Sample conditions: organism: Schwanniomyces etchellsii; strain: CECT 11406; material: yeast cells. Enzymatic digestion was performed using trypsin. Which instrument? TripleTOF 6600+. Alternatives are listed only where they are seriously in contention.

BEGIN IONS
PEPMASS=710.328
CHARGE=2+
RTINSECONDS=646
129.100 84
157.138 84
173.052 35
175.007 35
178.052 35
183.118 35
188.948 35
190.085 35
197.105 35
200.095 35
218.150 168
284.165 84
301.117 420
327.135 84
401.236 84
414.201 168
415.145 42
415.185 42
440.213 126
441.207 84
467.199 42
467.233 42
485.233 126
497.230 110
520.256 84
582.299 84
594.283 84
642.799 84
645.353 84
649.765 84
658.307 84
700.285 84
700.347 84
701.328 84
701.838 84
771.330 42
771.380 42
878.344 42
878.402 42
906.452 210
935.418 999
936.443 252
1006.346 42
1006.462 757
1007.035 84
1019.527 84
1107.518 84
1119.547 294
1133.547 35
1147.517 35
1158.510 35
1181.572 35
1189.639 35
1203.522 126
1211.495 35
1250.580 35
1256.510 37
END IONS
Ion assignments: 218.150 (y2+ +AK); 878.402 (y9+); 935.418 (y10+ +G); 1006.462 (y11+ +A); 1119.547 (y12+ +L); 301.117 (b3+ +DGQ); 414.201 (b4+ +L); 485.233 (b5+ +A); 467.233 (b5-H2O+); 1256.510 (b14-NH3+); 701.328 (precursor-H2O++)
Candidate: DGQLAGDAC[+57.0215]GSGLAK
Conf.: good, 90%
PTMs: carbamidomethylation on C9
Elemental formula: C56H94N18O23S
Calculated mass: 1418.6460 Da